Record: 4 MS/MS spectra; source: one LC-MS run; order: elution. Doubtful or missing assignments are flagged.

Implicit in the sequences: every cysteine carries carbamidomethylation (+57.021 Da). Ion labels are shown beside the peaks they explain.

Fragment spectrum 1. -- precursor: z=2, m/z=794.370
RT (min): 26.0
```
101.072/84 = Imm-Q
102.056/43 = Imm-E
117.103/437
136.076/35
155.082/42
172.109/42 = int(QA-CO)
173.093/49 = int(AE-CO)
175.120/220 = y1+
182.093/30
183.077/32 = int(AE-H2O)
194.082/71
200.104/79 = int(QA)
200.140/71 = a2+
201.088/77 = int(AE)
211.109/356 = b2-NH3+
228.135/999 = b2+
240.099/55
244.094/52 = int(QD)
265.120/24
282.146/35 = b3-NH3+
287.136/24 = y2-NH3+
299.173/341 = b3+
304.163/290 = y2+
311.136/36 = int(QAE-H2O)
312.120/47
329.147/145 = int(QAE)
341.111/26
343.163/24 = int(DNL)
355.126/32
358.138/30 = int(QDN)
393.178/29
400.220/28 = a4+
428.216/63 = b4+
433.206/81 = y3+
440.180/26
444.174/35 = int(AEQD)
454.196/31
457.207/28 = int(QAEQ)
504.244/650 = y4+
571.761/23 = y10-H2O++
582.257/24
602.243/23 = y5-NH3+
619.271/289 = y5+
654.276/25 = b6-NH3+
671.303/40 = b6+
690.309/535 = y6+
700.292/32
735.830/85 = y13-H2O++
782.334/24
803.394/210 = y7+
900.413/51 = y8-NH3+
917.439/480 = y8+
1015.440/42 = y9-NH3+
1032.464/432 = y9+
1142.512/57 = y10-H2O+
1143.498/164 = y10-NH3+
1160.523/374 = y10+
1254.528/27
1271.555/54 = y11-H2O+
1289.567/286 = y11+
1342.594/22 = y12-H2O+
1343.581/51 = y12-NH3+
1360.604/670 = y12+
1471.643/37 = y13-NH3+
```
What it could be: {"VQAEQDNLADAEER": 0.99}
Source protein: Myosin-7 (MYH7, P12883)

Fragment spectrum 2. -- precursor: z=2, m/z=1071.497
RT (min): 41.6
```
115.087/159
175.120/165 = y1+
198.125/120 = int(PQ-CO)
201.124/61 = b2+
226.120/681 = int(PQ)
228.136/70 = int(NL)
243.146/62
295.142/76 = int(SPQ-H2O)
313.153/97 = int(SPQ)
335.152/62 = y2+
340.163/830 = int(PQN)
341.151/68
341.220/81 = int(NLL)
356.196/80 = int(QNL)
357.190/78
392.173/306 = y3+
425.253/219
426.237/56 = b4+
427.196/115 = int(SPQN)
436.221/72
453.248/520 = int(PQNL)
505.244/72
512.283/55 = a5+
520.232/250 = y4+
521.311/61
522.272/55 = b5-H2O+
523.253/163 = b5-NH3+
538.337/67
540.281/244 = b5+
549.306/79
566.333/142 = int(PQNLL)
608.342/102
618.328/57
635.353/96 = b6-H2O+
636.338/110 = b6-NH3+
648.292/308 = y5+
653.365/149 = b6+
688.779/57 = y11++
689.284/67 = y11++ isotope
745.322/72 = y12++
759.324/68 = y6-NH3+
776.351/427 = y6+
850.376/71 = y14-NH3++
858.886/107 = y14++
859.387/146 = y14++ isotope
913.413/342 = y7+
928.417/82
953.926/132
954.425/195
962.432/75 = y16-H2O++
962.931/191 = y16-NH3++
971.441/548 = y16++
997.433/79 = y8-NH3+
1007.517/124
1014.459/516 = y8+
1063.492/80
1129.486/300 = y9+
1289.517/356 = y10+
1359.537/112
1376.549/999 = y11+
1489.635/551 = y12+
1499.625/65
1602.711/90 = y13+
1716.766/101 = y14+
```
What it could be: {"LSPQNLLSCDTHQQQGCR": 0.99}
Source protein: Tubulointerstitial nephritis antigen-like (TINAGL1, Q9GZM7)

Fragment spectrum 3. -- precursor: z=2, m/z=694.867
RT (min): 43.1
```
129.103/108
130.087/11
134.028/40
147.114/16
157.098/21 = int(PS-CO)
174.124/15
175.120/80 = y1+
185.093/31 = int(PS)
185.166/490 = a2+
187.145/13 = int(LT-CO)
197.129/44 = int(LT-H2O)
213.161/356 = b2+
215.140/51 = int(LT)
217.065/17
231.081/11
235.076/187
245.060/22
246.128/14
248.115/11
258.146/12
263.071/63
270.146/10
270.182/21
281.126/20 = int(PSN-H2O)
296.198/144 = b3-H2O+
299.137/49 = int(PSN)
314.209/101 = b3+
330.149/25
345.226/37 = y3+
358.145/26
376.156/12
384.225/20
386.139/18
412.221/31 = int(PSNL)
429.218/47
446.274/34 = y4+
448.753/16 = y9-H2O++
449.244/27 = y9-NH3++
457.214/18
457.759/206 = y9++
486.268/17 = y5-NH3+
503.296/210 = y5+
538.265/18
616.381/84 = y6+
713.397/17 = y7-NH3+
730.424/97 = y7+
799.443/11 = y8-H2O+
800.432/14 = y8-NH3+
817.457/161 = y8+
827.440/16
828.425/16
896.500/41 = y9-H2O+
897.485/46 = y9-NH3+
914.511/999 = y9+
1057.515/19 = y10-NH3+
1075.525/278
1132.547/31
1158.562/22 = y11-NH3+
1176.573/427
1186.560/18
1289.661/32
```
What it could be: {"VLTCPSNLGTGLR isolated at M+1": 0.70, "VLTCPSN[Deamidated]LGTGLR": 0.15}
Either deamidation, or the instrument picked a heavier isotope.
Source protein: Creatine kinase M-type (CKM, P06732)

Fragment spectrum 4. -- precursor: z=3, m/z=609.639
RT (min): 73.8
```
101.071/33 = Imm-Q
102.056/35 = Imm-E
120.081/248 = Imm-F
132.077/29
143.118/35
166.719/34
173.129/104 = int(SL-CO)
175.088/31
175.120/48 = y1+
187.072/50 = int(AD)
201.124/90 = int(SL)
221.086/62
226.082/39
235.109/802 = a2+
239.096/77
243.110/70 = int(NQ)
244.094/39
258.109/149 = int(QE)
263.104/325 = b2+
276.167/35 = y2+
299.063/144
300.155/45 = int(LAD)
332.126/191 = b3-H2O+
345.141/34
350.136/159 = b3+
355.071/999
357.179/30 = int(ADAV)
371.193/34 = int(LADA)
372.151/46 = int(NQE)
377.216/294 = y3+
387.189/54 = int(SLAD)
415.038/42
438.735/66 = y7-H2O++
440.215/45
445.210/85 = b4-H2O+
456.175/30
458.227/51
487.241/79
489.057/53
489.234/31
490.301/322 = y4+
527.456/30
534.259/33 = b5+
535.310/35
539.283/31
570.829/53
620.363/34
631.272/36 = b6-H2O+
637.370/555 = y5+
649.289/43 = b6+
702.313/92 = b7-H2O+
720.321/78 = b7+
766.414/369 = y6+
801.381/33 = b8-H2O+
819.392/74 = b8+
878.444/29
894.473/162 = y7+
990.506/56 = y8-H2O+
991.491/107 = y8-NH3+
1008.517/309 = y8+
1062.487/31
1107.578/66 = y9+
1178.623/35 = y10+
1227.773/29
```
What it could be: {"DFSLADAVNQEFLTTR": 0.99}
Source protein: Desmin (DES, P17661)

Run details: Origin (species): Homo sapiens. Recorded for this sample: clinical group: histologically normal; time: adult; material: heart; extract: basic reversed-phase peptide fractionation; method: basic reversed-phase fractionation, LTQ Orbitrap Velos; fraction: 23. The spectra were recorded with HCD fragmentation.